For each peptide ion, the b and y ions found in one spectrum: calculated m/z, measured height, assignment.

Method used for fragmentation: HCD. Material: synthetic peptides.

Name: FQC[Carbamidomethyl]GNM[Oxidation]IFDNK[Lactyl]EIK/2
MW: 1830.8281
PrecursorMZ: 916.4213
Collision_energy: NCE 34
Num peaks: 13
147.1128 41 y1
260.1969 28 y2
276.1343 70 b2
389.2395 13 y3
493.1864 15 b4
589.3555 22 y4
703.3985 48 y5
818.4254 52 y6
965.4938 100 y7
1078.5779 47 y8
1225.6133 14 y9
1339.6562 4 y10
1396.6777 17 y11

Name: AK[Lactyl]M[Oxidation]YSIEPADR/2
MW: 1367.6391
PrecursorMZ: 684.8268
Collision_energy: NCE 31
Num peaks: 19
175.1190 39 y1
272.1605 100 b2
290.1459 4 y2
294.1428 1 y5 2+
350.6848 1 y6 2+
361.1830 1 y3
419.1959 23 b3
458.2358 75 y4
540.2575 1 b9 2+
549.2502 3 y9 2+
582.2592 5 b4
587.2784 37 y5
649.3083 10 y10 2+
669.2913 6 b5
700.3624 31 y6
787.3945 54 y7
950.4578 80 y8
1097.4932 43 y9
1194.5347 1 b10

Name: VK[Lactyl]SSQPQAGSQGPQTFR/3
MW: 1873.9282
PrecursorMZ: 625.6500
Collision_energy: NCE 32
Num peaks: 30
175.1190 44 y1
276.1505 5 y4 2+
300.1918 100 b2
322.1874 30 y2
324.6768 19 y5 2+
350.1872 30 b6 2+
387.2238 31 b3
414.2165 38 b7 2+
417.2169 5 y7 2+
423.2350 16 y3
449.7351 29 b8 2+
474.2558 7 b4
478.2458 2 b9 2+
521.7618 14 b10 2+
551.2936 13 y4
588.7914 3 y11 2+
602.3144 100 b5
637.3178 25 y12 2+
648.3464 49 y5
699.3672 13 b6
705.3679 98 y6
788.3792 6 y15 2+
827.4258 2 b7
833.4265 33 y7
898.4629 3 b8
920.4584 18 y8
977.4799 87 y9
1048.5171 76 y10
1176.5756 9 y11
1273.6284 3 y12